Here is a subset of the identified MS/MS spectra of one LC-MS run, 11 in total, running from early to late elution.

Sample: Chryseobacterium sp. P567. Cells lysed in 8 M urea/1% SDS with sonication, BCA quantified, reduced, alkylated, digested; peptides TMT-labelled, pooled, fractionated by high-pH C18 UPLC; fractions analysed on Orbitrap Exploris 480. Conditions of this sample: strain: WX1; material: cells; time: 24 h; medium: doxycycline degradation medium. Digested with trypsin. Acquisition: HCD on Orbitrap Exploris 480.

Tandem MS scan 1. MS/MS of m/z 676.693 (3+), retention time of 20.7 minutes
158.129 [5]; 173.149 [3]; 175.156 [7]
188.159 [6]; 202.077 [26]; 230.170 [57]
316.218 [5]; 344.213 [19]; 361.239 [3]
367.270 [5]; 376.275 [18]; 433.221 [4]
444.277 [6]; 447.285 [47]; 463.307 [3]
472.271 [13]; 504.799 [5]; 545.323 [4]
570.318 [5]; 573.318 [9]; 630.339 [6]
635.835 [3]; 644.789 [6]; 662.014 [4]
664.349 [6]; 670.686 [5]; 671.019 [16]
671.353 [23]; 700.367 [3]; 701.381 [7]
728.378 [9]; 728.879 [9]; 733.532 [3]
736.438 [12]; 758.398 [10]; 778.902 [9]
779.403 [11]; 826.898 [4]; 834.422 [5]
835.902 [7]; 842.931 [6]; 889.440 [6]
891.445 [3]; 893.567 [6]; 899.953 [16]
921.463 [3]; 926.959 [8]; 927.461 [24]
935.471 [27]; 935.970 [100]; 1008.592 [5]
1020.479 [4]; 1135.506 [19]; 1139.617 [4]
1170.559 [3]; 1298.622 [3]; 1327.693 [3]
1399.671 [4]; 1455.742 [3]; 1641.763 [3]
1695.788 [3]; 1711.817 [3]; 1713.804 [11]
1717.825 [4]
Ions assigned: y1 +K(tmt) = 376.275; y2 +K(tmt) = 733.532; y2(2+) = 367.270; y3 +C(cam) = 893.567; y3(2+) = 447.285; y4 +D = 1008.592; y4(2+) = 504.799; y5(2+) +M = 570.318; y6(2+) +M = 635.835; y7 +G = 1327.693; y7(2+) = 664.349; y9 +GA = 1455.742; y9(2+) = 728.378; y10(2+) +T = 778.902; y11(2+) +Q = 842.931; b1 +(tmt)-N = 344.213; b2 +Q = 472.271; b3 +T = 573.318; b4 +G = 630.339; b5 +A = 701.381; b6 +G = 758.398; b7 +M = 889.440; b8 +M = 1020.479; b9 +D = 1135.506; b11(2+) +C(cam)K(tmt) = 826.898; y11-NH3(2+) = 834.422; a1 = 316.218; a2 = 444.277; a3 = 545.323; p-H2O(3+) = 670.686; p-NH3(3+) = 671.019; cleaved tag = 230.170; p-NH3(3+) iso1 = 671.353; y9(2+) iso1 = 728.879; y10(2+) iso1 = 779.403
Ranking:
1. (tmt)-NQTGAGMMDC(cam)K(tmt)K(tmt) | confident
Explained intensity: 55%
Bonds covered: 11 of 11
Neutral mass: 2027.057 Da

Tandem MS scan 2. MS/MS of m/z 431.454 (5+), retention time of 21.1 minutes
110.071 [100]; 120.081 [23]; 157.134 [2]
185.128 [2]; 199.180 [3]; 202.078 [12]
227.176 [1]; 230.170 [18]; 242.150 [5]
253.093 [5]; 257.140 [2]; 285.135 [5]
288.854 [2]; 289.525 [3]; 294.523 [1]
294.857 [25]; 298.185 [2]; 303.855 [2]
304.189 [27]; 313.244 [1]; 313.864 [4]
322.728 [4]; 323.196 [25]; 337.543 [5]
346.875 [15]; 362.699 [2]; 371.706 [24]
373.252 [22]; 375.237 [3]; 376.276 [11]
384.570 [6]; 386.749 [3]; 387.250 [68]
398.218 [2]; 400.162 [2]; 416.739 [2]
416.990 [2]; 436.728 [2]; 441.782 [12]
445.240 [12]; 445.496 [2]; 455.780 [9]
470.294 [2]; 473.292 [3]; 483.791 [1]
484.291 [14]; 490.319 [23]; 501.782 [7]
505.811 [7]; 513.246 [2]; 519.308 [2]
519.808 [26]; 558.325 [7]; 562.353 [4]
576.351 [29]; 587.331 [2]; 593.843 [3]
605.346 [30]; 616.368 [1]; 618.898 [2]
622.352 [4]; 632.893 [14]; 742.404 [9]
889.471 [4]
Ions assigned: y1 +K(tmt) = 376.276; y2 +N = 490.319; y3 +D = 605.346; y4 +H = 742.404; y4(2+) = 371.706; y5 +F = 889.471; y5(2+) = 445.240; y6(2+) +L = 501.782; y7(2+) +L = 558.325; y8(2+) +A = 593.843; y9(2+) +G = 622.352; b2(2+) +(tmt)-K(tmt)G = 322.728; b3(2+) +E = 387.250; b4(2+) +H = 455.780; b4(3+) = 304.189; b5(2+) +G = 484.291; b5(3+) = 323.196; b6(2+) +A = 519.808; b6(3+) = 346.875; b7(2+) +L = 576.351; b7(3+) = 384.570; b8(2+) +L = 632.893; y2-NH3 = 473.292; y3-H2O = 587.331; y4-H2O(2+) = 362.699; y5-NH3(2+) = 436.728; int AL-CO = 157.134; int AL = 185.128; int LL-CO = 199.180; int LL = 227.176; int GAL = 242.150; int HD = 253.093; int FH-CO = 257.140; int FH = 285.135; int LFH = 398.218; int FHD = 400.162; int LFHD = 513.246; imm H = 110.071; imm F = 120.081; cleaved tag = 230.170
Ranking:
1. (tmt)-K(tmt)GEHGALLFHDNK(tmt) | confident
Explained intensity: 82%
Bonds covered: 11 of 12
Neutral mass: 2152.234 Da

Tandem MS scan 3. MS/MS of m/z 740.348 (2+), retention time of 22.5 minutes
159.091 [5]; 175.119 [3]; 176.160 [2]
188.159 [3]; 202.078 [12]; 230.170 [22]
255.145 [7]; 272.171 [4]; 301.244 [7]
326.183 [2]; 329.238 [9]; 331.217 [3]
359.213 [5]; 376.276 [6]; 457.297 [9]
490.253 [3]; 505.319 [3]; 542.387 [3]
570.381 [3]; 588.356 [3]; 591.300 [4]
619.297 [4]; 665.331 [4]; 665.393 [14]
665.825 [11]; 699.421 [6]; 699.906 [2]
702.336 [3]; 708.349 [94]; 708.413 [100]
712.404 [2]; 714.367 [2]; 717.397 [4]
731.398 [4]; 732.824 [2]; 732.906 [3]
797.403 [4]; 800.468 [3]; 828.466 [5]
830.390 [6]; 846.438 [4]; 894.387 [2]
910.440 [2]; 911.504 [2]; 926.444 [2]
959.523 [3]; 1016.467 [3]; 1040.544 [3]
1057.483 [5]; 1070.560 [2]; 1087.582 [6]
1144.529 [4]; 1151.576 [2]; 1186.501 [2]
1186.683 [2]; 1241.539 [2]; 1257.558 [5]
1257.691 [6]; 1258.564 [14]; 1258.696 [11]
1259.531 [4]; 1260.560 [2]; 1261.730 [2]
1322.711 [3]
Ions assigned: y1 +R = 175.119; y2 +P = 272.171; y5 +QWQ = 714.367; b1 +(tmt)-E = 359.213; b2 +M = 490.253; b3 +E = 619.297; b5 +M(ox)Q = 894.387; y2-NH3 = 255.145; y6-CH4SO = 797.403; y7-CH4SO = 926.444; y8-CH4SO = 1057.483; b4-CH4SO = 702.336; b5-CH4SO = 830.390; b6-CH4SO = 1016.467; b7-CH4SO = 1144.529; a1 = 331.217; a3 = 591.300; p-CH4SO(2+) = 708.349; imm W = 159.091; cleaved tag = 230.170
Ranking:
1. (tmt)-EMEM(ox)QWQPR | fairly confident
Explained intensity: 39%
Bonds covered: 7 of 8
Neutral mass: 1478.681 Da

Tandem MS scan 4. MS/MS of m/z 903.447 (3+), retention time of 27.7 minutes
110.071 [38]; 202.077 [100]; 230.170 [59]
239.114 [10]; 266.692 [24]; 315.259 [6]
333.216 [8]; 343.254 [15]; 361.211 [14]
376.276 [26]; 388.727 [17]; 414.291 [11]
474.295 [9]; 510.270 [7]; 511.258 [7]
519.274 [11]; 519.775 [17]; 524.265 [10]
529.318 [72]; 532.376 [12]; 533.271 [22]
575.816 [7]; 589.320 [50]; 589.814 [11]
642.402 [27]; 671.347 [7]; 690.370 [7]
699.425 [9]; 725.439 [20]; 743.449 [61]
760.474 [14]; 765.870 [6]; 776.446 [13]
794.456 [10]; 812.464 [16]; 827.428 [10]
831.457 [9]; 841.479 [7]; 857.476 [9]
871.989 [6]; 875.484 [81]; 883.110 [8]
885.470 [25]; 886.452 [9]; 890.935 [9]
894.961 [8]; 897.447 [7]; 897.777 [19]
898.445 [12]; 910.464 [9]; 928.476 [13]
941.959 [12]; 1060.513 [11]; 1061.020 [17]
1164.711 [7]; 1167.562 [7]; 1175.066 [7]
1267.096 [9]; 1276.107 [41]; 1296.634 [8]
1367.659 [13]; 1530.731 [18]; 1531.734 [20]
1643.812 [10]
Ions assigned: y1 +K(tmt) = 376.276; y2 +R = 532.376; y2(2+) = 266.692; y4 +ED = 776.446; y4(2+) = 388.727; y6(2+) +FD = 519.775; y8 +EE = 1296.634; y9 +A = 1367.659; y10 +Y = 1530.731; y10(2+) = 765.870; y11 +L = 1643.812; y12(2+) +H = 890.935; y15(2+) +THT = 1060.513; b1 +(tmt)-M = 361.211; b2 +I = 474.295; b3 +D = 589.320; b4 +T = 690.370; b5 +H = 827.428; b6 +T = 928.476; b7(2+) +H = 533.271; b8(2+) +L = 589.814; b9(2+) +Y = 671.347; y6-NH3(2+) = 511.258; b6-H2O = 910.464; b7-H2O(2+) = 524.265; a1 = 333.216; p-H2O(3+) = 897.447; p-NH3(3+) = 897.777; imm H = 110.071; cleaved tag = 230.170; y15(2+) iso1 = 1061.020; y10 iso1 = 1531.734
Ranking:
1. (tmt)-MIDTHTHLYAEEFDEDRK(tmt) | confident
Explained intensity: 44%
Bonds covered: 14 of 17
Neutral mass: 2707.319 Da

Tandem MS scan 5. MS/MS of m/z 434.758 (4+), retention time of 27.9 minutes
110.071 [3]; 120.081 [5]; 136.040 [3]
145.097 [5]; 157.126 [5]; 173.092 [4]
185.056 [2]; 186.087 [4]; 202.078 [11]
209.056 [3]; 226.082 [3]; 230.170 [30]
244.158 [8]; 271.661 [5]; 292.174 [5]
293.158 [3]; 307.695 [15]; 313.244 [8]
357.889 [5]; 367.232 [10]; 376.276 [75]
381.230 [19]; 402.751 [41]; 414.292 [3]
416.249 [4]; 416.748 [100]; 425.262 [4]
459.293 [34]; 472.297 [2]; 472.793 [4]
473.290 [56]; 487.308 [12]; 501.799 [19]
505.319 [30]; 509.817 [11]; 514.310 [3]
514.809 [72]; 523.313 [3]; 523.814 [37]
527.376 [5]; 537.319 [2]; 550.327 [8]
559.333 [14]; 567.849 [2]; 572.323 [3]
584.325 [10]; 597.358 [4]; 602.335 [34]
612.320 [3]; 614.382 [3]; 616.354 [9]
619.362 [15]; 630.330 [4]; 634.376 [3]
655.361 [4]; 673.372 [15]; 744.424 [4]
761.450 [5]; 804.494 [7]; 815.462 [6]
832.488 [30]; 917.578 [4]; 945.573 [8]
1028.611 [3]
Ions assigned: y1 +K(tmt) = 376.276; y2 +E = 505.319; y3 +N = 619.362; b3 +(tmt)-RVE = 614.382; b3(2+) = 307.695; b4 +F = 761.450; b4(2+) = 381.230; b5 +A = 832.488; b5(2+) = 416.748; b6 +I = 945.573; b6(2+) = 473.290; b7(2+) +T = 523.814; b8(2+) +A = 559.333; b9(2+) +N = 616.354; y2-H2O = 487.308; y2-H2O(2+) = 244.158; y3-NH3 = 602.335; y4-NH3 = 673.372; b3-NH3 = 597.358; b4-NH3 = 744.424; b5-NH3 = 815.462; b7-H2O = 1028.611; b7-H2O(2+) = 514.809; b8-H2O(2+) = 550.327; a5 = 804.494; a6 = 917.578; int TA-CO = 145.097; int TA = 173.092; int AN = 186.087; imm F = 120.081; cleaved tag = 230.170
Ranking:
1. (tmt)-RVEFAITANEK(tmt) | confident
Explained intensity: 73%
Bonds covered: 8 of 10
Neutral mass: 1735.003 Da

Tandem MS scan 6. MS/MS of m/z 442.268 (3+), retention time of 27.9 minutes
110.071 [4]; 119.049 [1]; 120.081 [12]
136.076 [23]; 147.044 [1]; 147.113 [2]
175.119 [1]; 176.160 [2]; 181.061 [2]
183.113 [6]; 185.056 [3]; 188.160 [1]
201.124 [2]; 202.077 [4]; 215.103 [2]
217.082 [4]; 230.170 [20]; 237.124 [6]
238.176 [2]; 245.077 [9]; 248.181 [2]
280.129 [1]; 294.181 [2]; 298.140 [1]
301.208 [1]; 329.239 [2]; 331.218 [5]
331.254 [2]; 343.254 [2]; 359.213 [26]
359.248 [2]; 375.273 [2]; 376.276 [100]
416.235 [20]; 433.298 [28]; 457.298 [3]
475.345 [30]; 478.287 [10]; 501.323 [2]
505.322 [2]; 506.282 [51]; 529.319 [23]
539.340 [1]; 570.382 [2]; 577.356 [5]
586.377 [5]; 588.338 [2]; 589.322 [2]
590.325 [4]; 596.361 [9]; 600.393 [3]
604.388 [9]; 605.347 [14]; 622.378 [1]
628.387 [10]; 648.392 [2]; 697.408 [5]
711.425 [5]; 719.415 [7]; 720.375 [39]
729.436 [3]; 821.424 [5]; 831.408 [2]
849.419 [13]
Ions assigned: y1 +K(tmt) = 376.276; y2 +G = 433.298; y3 +Y = 596.361; y4 +T = 697.408; b1 +(tmt)-A = 301.208; b2 +D = 416.235; b3 +L = 529.319; b4 +V = 628.387; b5 +T = 729.436; y1-NH3 = 359.248; b5-H2O = 711.425; a3 = 501.323; a4 = 600.393; int VT-H2O = 183.113; int VT = 201.124; imm Y = 136.076; cleaved tag = 230.170
Ranking:
1. (tmt)-ADLVTYGK(tmt) | confident
Explained intensity: 46%
Bonds covered: 7 of 7
Neutral mass: 1323.782 Da

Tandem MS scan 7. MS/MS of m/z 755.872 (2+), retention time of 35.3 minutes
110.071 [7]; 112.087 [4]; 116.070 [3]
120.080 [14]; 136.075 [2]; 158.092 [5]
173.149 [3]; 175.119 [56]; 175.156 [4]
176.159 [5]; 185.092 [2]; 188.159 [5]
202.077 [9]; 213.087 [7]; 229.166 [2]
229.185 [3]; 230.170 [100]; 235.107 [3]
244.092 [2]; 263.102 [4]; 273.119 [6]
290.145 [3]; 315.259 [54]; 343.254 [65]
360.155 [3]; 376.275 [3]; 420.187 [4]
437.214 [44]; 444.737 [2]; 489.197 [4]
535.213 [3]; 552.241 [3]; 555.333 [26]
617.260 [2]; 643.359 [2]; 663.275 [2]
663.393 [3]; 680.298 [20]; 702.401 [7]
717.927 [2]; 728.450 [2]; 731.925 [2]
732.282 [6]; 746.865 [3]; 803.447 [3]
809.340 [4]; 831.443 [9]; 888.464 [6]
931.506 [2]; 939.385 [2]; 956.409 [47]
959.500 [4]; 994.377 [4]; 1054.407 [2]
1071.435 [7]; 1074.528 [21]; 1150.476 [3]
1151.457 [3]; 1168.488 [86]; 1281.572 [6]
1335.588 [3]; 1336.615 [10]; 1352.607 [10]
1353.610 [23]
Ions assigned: y1 +R = 175.119; y2 +D = 290.145; y3 +F = 437.214; y4 +D = 552.241; y6 +GA = 680.298; y7 +E = 809.340; y8 +F = 956.409; y9 +D = 1071.435; y10 +P = 1168.488; b1 +(tmt)-L = 343.254; b3 +PD = 555.333; b4 +F = 702.401; b5 +E = 831.443; b6 +G = 888.464; b7 +A = 959.500; b8 +D = 1074.528; b10 +FD = 1336.615; y1-NH3 = 158.092; y2-NH3 = 273.119; y3-NH3 = 420.187; y4-NH3 = 535.213; y6-NH3 = 663.275; y8-NH3 = 939.385; y9-NH3 = 1054.407; y10-H2O = 1150.476; y10-NH3 = 1151.457; a1 = 315.259; a5 = 803.447; a7 = 931.506; p-H2O(2+) = 746.865; int PD-CO = 185.092; int PD = 213.087; int DF-CO = 235.107; int GAD = 244.092; int DF = 263.102; int PDF = 360.155; int PDFE = 489.197; int PDFEGA = 617.260; imm R-NH3 = 112.087; imm F = 120.080; cleaved tag = 230.170
Ranking:
1. (tmt)-LPDFEGADFDR | confident
Explained intensity: 86%
Bonds covered: 10 of 10
Neutral mass: 1509.729 Da

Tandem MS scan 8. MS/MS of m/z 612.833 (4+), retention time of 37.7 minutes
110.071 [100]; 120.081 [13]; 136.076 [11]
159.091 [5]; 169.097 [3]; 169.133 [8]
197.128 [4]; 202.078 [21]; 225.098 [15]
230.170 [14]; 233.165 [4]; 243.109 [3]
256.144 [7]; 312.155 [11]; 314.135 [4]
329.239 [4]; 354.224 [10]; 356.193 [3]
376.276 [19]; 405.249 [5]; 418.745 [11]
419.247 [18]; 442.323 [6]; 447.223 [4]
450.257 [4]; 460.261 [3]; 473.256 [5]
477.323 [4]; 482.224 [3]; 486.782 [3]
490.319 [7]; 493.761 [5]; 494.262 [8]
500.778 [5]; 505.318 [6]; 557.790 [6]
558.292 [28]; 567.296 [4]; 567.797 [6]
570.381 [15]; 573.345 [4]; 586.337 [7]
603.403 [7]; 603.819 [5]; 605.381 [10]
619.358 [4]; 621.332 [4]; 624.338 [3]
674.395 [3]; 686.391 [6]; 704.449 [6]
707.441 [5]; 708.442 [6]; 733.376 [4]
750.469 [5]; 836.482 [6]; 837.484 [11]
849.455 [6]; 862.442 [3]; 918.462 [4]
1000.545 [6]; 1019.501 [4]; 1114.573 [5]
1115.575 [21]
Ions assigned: y1 +K(tmt) = 376.276; y2 +T = 477.323; y3 +Q = 605.381; y4 +V = 704.449; b2 +(tmt)-NE = 473.256; b3 +I = 586.337; b4 +M(ox) = 733.376; b7 +QSA = 1019.501; cleaved tag = 230.170
Ranking:
1. (tmt)-NEIM(ox)QSAEQLNQLVQTK(tmt) | fairly confident
Explained intensity: 13%
Bonds covered: 8 of 16
Neutral mass: 2447.303 Da

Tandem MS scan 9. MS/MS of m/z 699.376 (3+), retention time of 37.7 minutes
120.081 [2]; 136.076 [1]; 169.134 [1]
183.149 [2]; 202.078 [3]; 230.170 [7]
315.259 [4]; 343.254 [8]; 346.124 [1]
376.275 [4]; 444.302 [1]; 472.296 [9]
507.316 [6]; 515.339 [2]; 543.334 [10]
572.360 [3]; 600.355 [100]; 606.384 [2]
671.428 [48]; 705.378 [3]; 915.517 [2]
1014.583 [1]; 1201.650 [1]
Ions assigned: y1 +K(tmt) = 376.275; y2 +M = 507.316; y3 +V = 606.384; b1 +(tmt)-L = 343.254; b4 +NM(ox)T = 705.378; b6 +PI = 915.517; b7 +V = 1014.583; a1 = 315.259; cleaved tag = 230.170
Ranking:
1. (tmt)-LNM(ox)TPIVTEDMVMK(tmt) | fairly confident
Explained intensity: 17%
Bonds covered: 7 of 13
Neutral mass: 2095.106 Da

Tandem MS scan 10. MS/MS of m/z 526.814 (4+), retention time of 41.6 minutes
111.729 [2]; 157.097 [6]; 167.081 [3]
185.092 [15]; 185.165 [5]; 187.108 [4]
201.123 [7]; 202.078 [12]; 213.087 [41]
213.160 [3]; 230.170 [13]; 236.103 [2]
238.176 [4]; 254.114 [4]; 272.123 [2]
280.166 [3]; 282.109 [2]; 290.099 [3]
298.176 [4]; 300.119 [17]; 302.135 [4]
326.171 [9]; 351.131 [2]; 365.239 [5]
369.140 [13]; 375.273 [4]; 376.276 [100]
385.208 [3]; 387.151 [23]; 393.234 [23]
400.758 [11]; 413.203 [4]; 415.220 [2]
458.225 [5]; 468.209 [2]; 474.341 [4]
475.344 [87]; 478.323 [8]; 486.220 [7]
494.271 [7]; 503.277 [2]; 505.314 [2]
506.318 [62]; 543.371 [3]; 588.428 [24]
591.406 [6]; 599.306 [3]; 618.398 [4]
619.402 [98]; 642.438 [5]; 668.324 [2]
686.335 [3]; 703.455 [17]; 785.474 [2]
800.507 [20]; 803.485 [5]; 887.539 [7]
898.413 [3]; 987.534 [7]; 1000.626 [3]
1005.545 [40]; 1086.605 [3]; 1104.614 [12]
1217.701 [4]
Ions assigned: y1 +K(tmt) = 376.276; y2 +V = 475.344; y2(2+) = 238.176; y3 +I = 588.428; y4 +D = 703.455; y5 +P = 800.507; y5(2+) = 400.758; y6 +S = 887.539; y7 +L = 1000.626; b1 +(tmt)-Y = 393.234; b2 +L = 506.318; b3 +L = 619.402; b5 +PS = 803.485; b7 +SD = 1005.545; b8 +V = 1104.614; b9 +L = 1217.701; b5-H2O = 785.474; b7-H2O = 987.534; b8-H2O = 1086.605; a1 = 365.239; a2 = 478.323; a3 = 591.406; int PS-CO = 157.097; int PS-H2O = 167.081; int PS = 185.092; int VL-CO = 185.165; int LS = 201.123; int PD = 213.087; int VL = 213.160; int PSS-H2O = 254.114; int PSS = 272.123; int LPS-H2O = 280.166; int SPD-H2O = 282.109; int SSD = 290.099; int LPS = 298.176; int SPD = 300.119; int SDV = 302.135; int PDI = 326.171; int LPSS = 385.208; int PSSD = 387.151; int LSPD = 413.203; int SDVL = 415.220; int PSSDV = 486.220; int PSSDVL = 599.306; cleaved tag = 230.170
Ranking:
1. (tmt)-YLLPSSDVLSPDIVK(tmt) | confident
Explained intensity: 90%
Bonds covered: 12 of 14
Neutral mass: 2103.227 Da

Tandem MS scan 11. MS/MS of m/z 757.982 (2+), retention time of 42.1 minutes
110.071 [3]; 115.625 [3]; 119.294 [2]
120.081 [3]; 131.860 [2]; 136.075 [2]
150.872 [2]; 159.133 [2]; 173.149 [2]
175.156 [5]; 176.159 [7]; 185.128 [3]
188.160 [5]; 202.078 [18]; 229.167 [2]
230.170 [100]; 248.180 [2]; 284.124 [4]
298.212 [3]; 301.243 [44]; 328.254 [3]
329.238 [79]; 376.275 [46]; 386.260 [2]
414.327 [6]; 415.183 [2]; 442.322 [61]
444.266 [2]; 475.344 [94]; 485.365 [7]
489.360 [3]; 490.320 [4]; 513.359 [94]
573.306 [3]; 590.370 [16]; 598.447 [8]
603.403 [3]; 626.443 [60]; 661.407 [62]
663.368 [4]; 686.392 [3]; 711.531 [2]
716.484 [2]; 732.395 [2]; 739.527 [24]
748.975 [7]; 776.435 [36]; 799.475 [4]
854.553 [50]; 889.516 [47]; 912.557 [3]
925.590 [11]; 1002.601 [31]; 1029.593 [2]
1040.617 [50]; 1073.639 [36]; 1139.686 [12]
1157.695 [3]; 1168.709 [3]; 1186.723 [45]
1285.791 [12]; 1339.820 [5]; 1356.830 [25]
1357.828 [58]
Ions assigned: y1 +K(tmt) = 376.275; y3 +GG = 490.320; y4 +L = 603.403; y5 +L = 716.484; y9 = 1186.723; b1 +(tmt)-V = 329.238; b2 +D = 444.266; b3 +E = 573.306; b4 +I = 686.392; b5 +L = 799.475; b6 +L = 912.557; b9 +LGG = 1139.686; y9-H2O = 1168.709; a1 = 301.243; p-H2O(2+) = 748.975; cleaved tag = 230.170
Ranking:
1. (tmt)-VDEILLLGGK(tmt) | confident
Explained intensity: 29%
Bonds covered: 8 of 9
Neutral mass: 1513.949 Da